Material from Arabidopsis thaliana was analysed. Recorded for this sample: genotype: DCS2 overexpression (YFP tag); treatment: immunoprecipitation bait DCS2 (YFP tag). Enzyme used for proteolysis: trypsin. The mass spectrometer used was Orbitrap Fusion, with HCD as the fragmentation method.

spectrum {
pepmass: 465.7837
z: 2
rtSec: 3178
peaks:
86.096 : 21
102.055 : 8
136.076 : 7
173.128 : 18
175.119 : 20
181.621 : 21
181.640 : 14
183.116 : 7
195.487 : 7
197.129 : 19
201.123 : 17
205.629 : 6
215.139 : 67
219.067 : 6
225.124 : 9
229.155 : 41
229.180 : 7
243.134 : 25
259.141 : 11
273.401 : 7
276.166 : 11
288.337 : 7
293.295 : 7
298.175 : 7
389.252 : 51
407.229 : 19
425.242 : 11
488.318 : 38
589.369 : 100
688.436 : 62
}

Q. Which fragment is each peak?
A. [(86.096, "imm L/I"), (102.055, "a1"), (173.128, "int. VT-CO"), (175.119, "y1"), (201.123, "int. VT"), (215.139, "a2"), (225.124, "b2-H2O"), (243.134, "b2"), (259.141, "y2-NH3"), (276.166, "y2"), (389.252, "y3"), (425.242, "b4-H2O"), (488.318, "y4"), (589.369, "y5"), (688.436, "y6")]

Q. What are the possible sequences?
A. ELVTVITR
Estimated confidence: 98%

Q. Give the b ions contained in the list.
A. b2.